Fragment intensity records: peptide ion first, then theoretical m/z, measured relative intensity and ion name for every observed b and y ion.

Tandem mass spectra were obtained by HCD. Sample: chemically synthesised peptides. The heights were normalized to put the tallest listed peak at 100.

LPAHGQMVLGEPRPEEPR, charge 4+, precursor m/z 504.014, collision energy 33
175.1190	9	y1
211.1441	1	b2
238.6344	1	b5^2+
272.1717	100	y2
302.6637	3	b6^2+
368.1840	3	b7^2+
401.2143	4	y3
417.7182	2	b8^2+
419.2401	2	b4
440.7354	72	y7^2+
476.2616	2	b5
505.2567	3	y8^2+
533.7675	55	y9^2+
577.9580	26	y15^3+
581.2945	6	b16^3+
590.3094	83	y10^2+
601.6371	6	y16^3+
604.3202	11	b6
627.3097	11	y5
633.9880	20	y17^3+
639.8437	24	y11^2+
705.3639	12	y12^2+
735.3607	21	b7
769.3932	7	y13^2+
797.9039	32	y14^2+
834.4291	11	b8
866.4334	5	y15^2+
880.4636	5	y7
901.9520	3	y16^2+

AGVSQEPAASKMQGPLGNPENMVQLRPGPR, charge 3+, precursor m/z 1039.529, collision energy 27
129.0659	3	b2
175.1190	9	y1
228.1343	10	b3
315.1663	11	b4
426.2459	7	y4
443.2249	13	b5
572.2675	31	b6
584.3244	10	y10^2+
697.3721	9	y12^2+
740.3574	5	b8
782.9043	7	y14^2+
811.3945	6	b9
916.4834	10	y17^2+
980.5127	10	y18^2+
1026.5215	7	b11
1046.0330	15	y19^2+
1110.0804	7	y20^2+
1153.5964	17	y21^2+
1157.5619	6	b12
1189.1150	5	y22^2+
1224.6335	9	y23^2+
1273.1599	100	y24^2+
1337.6813	19	y25^2+
1394.6971	6	b27^2+

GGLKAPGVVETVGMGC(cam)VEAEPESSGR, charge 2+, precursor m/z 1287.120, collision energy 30
175.1190	5	y1
228.1343	12	b3
232.1404	4	y2
319.1725	2	y3
356.2292	22	b4
406.2045	12	y4
427.2664	100	b5
524.3191	3	b6
581.3406	2	b7
632.2998	62	y6
680.4090	16	b8
761.3424	8	y7
779.4774	10	b9
832.3795	13	y8
908.5200	6	b10
961.4221	11	y9
1009.5677	2	b11
1060.4906	5	y10
1073.9908	2	y21^2+
1108.6361	9	b12
1277.5426	11	y12
1465.6046	13	y14
1794.7633	2	y17

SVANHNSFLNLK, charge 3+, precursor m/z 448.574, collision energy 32
147.1128	97	y1
187.1077	62	b2
244.1656	3	y4^2+
258.1448	5	b3
260.1969	61	y2
374.2398	44	y3
486.7667	100	y8^2+
487.3239	27	y4
509.2467	6	b5
543.7881	23	y9^2+
579.3067	58	y10^2+
599.3042	10	b11^2+
628.8409	8	y11^2+
634.3923	20	y5
710.3217	4	b7
721.4243	48	y6
835.4672	74	y7
972.5261	18	y8

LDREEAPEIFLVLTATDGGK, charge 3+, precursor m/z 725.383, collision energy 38
147.1128	16	y1
204.1343	13	y2
229.1183	10	b2
261.1557	70	y3
376.1827	30	y4
406.2009	17	b7^2+
470.7222	20	b8^2+
477.2303	37	y5
514.2620	5	b4
527.2642	29	b9^2+
548.2675	44	y6
600.7984	17	b10^2+
643.3046	12	b5
649.3151	66	y7
714.3417	25	b6
762.3992	56	y8
763.4167	23	b13^2+
861.4677	37	y9
940.4371	100	b8
973.5151	4	y18^2+
974.5517	17	y10
1053.5211	55	b9
1121.6201	4	y11
1200.5895	36	b10
1313.6736	11	b11

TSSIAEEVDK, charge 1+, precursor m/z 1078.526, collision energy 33
147.1128	28	y1
189.0870	13	b2
262.1397	87	y2
276.1190	40	b3
361.2082	100	y3
389.2031	22	b4
460.2402	26	b5
490.2508	85	y4
589.2828	23	b6
619.2933	58	y5
690.3304	96	y6
718.3254	21	b7
803.4146	14	y7
817.3938	6	b8
890.4465	19	y8
977.4786	7	y9

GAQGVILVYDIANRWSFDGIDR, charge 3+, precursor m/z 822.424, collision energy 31
129.0659	10	b2
175.1190	31	y1
257.1244	10	b3
314.1459	19	b4
413.2143	9	b5
460.2514	29	y4
526.2984	13	b6
633.3047	5	y10^2+
639.3824	19	b7
722.3468	5	y6
725.3653	22	y12^2+
782.8788	19	y13^2+
864.4105	34	y14^2+
913.9446	37	y15^2+
970.4867	69	y16^2+
1003.5101	16	b18^2+
1027.0287	100	y17^2+
1076.5629	24	y18^2+
1105.0736	60	y19^2+
1169.1029	7	y20^2+

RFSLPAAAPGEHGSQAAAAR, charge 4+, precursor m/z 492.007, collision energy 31
175.1190	11	y1
301.1765	7	b5^2+
317.1932	6	y3
372.2136	11	b7^2+
384.5233	20	y12^3+
388.2303	5	y4
391.2088	6	b3
434.7228	12	y9^2+
459.2674	5	y5
487.9113	11	y16^3+
504.2929	35	b4
527.7549	8	y11^2+
576.2812	100	y12^2+
587.3260	4	y6
611.7998	16	y13^2+
647.3184	13	y14^2+
672.3828	25	b6
674.3580	4	y7
682.8369	9	y15^2+
731.3633	13	y16^2+
731.3795	13	y8
743.4199	28	b7
814.4570	8	b8
868.4384	4	y9

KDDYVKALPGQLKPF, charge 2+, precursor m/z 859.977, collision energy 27
244.1292	5	b2
263.1390	75	y2
359.1561	10	b3
391.2340	16	y3
504.3181	4	y4
522.2195	3	b4
608.3220	18	b11^2+
621.2878	20	b5
664.8641	38	b12^2+
689.3981	3	y6
728.9116	100	b13^2+
738.4165	10	y13^2+
749.3828	12	b6
777.4379	10	b14^2+
786.4509	38	y7
795.9299	6	y14^2+
820.4199	14	b7
899.5349	9	y8
933.5040	59	b8
970.5720	13	y9
1030.5568	2	b9
1087.5782	3	b10
1098.6670	15	y10
1197.7354	4	y11
1215.6368	14	b11
1328.7208	21	b12
1360.7987	3	y12
1456.8158	26	b13

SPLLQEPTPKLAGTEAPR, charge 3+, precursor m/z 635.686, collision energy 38
175.1190	9	y1
185.0921	53	b2
272.1717	13	y2
298.1761	57	b3
343.2088	28	y3
411.2602	14	b4
471.7720	9	y9^2+
472.2514	9	y4
520.2984	37	y10^2+
539.3188	7	b5
573.2991	9	y5
619.3486	11	y12^2+
630.3206	60	y6
668.3614	10	b6
701.3577	100	y7
747.8992	7	y14^2+
804.4412	17	y15^2+
814.4418	89	y8
860.9832	8	y16^2+
942.5367	19	y9
1039.5895	73	y10
1140.6372	10	y11
1237.6899	47	y12
1366.7325	6	y13

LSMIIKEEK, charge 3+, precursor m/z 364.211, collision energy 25
147.1128	7	y1
201.1234	7	b2
267.1501	1	y4^2+
276.1554	13	y2
323.6921	3	y5^2+
332.1638	15	b3
380.2342	25	y6^2+
405.1980	10	y3
445.2479	4	b4
445.7544	26	y7^2+
472.7597	1	b8^2+
489.2704	100	y8^2+
533.2930	25	y4
646.3770	50	y5
759.4611	44	y6
890.5016	1	y7

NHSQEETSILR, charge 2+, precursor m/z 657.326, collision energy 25
175.1190	7	y1
252.1091	79	b2
288.2030	3	y2
339.1411	13	b3
467.1997	5	b4
488.3191	3	y4
589.3668	6	y5
596.2423	4	b5
600.3044	41	y10^2+
718.4094	11	y6
725.2849	5	b6
826.3326	1	b7
847.4520	14	y7
975.5106	28	y8
1026.4487	1	b9
1062.5426	100	y9
1139.5327	3	b10

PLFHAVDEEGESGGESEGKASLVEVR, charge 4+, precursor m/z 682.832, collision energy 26
175.1190	4	y1
211.1441	4	b2
248.1394	1	b4^2+
251.6528	2	y4^2+
274.1874	9	y2
283.6579	3	b5^2+
333.1921	4	b6^2+
390.7056	15	b7^2+
403.2299	5	y3
451.2769	1	y8^2+
455.2269	14	b8^2+
479.7876	4	y9^2+
495.2714	5	b4
502.2582	3	y15^3+
502.2984	7	y4
519.7482	21	b9^2+
544.3090	2	y10^2+
548.2589	16	b10^2+
564.2796	2	y17^3+
566.3085	9	b5
587.8250	14	y11^2+
612.7802	18	b11^2+
615.3824	3	y5
652.3463	5	y12^2+
656.2962	9	b12^2+
665.3770	11	b6
680.8570	22	y13^2+
684.8069	2	b13^2+
688.6503	1	y20^3+
702.4145	8	y6
709.3677	54	y14^2+
713.3177	1	b14^2+
752.8837	100	y15^2+
773.4516	11	y7
780.4039	12	b7
817.4050	16	y16^2+
840.0613	3	y24^3+
845.9158	57	y17^2+
877.7559	2	y25^3+
909.4465	15	b8
910.4371	15	y18^2+
958.5680	6	y9
974.9584	6	y19^2+
1032.4718	8	y20^2+
1038.4891	14	b9
1057.4691	1	b21^2+
1082.0060	1	y21^2+
1087.6106	2	y10
1095.5105	13	b10
1174.6426	2	y11
1224.5531	7	b11

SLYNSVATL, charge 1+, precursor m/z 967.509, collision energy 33
132.1019	2	y1
201.1234	100	b2
233.1496	34	y2
304.1867	7	y3
364.1867	83	b3
478.2296	48	b4
565.2617	87	b5
664.3301	12	b6
735.3672	7	b7